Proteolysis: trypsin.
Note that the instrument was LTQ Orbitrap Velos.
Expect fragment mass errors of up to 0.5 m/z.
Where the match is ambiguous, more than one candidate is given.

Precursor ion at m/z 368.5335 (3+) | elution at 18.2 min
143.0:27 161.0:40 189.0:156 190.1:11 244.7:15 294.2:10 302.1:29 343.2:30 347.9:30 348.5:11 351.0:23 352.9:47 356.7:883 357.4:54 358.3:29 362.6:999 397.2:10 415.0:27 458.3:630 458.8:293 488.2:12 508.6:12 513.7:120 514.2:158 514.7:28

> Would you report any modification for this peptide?
No modification to report.

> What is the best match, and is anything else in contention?
STSLLNGHFK (confidence 0.99)

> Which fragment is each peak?
a2 161.0, b2 189.0, p-H2O+++ 362.6, y7++ 415.0, y8++ 458.3

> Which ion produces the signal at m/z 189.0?
The peak at m/z 189.0 is b2: the first 2 residues (ST), charge 1+.

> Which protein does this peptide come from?
Inter-alpha-trypsin inhibitor heavy chain H1 (ITIH1, P19827), residues 248 to 257.

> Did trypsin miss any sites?
Zero.

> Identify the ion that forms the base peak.
The ion observed at m/z 362.6 is p-H2O+++. It represents the whole peptide after loss of water.